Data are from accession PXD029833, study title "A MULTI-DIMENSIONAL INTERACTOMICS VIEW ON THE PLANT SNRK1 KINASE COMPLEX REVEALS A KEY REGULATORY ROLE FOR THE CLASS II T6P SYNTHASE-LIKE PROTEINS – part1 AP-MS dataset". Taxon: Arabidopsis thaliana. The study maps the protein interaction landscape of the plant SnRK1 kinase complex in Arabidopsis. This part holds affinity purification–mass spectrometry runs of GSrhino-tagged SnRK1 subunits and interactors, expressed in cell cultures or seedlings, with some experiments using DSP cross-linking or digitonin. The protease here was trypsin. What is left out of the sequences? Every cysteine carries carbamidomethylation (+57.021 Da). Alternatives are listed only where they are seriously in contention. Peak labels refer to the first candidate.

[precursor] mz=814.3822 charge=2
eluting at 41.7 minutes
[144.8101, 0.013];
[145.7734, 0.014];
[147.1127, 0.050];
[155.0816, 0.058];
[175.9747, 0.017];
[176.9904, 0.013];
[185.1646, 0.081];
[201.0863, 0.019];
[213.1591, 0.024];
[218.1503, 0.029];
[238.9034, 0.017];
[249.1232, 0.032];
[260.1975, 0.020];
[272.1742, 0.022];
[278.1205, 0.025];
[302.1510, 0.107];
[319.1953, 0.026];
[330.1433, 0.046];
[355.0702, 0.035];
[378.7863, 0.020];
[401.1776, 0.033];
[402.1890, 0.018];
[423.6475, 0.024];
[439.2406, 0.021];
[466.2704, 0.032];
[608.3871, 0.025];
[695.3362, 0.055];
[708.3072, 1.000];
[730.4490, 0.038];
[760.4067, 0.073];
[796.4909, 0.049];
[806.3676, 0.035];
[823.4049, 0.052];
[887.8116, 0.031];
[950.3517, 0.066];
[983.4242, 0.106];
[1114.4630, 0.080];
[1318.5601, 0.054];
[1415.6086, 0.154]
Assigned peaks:
708.3072,y13++
1415.6086,y13
302.1510,internal PGF
983.4242,y9
185.1646,a2
1114.4630,y10
155.0816,internal PG
695.3362,y7
1318.5601,y12
823.4049,y8
147.1127,y1
806.3676,y8-NH3
249.1232,internal FT
466.2704,y4
218.1503,y2
319.1953,y3
213.1591,b2
Best hit: VIPGFMCQGGDFTAK
Match confidence: 0.99
Modifications: only the fixed ones; Chemical formula: C72H110N18O21S2; Calculated monoisotopic mass: 1626.7534 Da; Precursor error: -2.2 ppm; Matched intensity: 76%; Bond coverage: 10 of 14; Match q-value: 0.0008; Source protein: Peptidyl-prolyl cis-trans isomerase CYP18-4 (CYP18-4, Q42406); Residues: 63-77; Taxon: Arabidopsis thaliana; Order taken from the database: V1-I2, G4-F5, G9-D11